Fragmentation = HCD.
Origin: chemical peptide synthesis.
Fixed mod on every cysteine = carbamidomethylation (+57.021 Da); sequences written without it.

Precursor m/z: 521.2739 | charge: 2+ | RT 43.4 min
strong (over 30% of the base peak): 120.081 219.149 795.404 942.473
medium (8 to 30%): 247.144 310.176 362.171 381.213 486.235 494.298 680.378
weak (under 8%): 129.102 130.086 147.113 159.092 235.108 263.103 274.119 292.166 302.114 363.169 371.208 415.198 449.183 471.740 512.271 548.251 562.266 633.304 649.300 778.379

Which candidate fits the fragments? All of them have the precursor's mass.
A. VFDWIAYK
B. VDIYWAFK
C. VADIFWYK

VFDWIAYK, option A.

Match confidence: 99%
Fragment ions:
120.081  immonium F
129.102  y1-H2O+
130.086  y1-NH3+
147.113  y1+
159.092  immonium W
219.149  a2+
235.108  internal AY
247.144  b2+
263.103  internal FD
274.119  internal DW-CO
292.166  y2-H2O+
302.114  internal DW
310.176  y2+
362.171  b3+
371.208  internal WIA
381.213  y3+
415.198  internal DWI
449.183  internal FDW
471.740  y7++
486.235  internal DWIA
494.298  y4+
512.271  p-H2O++
548.251  b4+
562.266  internal FDWI
680.378  y5+
778.379  y6-NH3+
795.404  y6+
942.473  y7+